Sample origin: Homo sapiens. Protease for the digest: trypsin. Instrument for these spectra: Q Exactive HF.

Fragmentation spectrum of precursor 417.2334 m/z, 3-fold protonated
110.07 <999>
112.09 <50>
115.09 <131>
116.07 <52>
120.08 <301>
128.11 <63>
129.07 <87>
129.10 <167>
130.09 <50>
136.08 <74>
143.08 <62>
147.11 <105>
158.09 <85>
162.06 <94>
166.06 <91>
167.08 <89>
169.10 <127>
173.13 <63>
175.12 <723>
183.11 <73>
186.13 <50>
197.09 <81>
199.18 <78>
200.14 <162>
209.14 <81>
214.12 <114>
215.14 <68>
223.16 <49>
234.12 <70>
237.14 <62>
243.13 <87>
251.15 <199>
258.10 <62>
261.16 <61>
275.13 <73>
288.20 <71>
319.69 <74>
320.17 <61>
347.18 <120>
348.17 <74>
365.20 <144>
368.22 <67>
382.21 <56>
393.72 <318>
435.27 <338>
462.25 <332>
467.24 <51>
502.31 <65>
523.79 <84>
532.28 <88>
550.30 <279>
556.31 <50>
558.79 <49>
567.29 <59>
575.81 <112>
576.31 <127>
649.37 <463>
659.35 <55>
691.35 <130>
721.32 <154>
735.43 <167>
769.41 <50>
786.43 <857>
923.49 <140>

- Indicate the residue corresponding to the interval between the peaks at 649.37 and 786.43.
  They sit 137.06 apart, and that matches histidine (H) (residue mass 137.06).

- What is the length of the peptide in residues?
  A total of 11 residues.

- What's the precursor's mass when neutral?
  Neutral mass = 3 × (m/z − 1.00728) = 1248.678 Da.

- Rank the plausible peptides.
  (pyro)-QRPVHQGFGLK, almost certain

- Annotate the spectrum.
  {"147.11": "y1+ +K", "649.37": "y6+", "786.43": "y7+ +H", "393.72": "y7++", "365.20": "b3+ +(pyro)-QRP", "467.24": "b8++", "129.10": "y1-H2O+", "130.09": "y1-NH3+", "769.41": "y7-NH3+", "347.18": "b3-H2O+", "348.17": "b3-NH3+", "462.25": "int(PVHQ)", "110.07": "Imm-H", "112.09": "Imm-R-NH3", "120.08": "Imm-F"}

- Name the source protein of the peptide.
  Melanocyte-stimulating hormone receptor (MC1R, Q01726), residues 228 to 238.

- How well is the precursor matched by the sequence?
  We calculate m/z 417.2315, so the error is +4.5 ppm.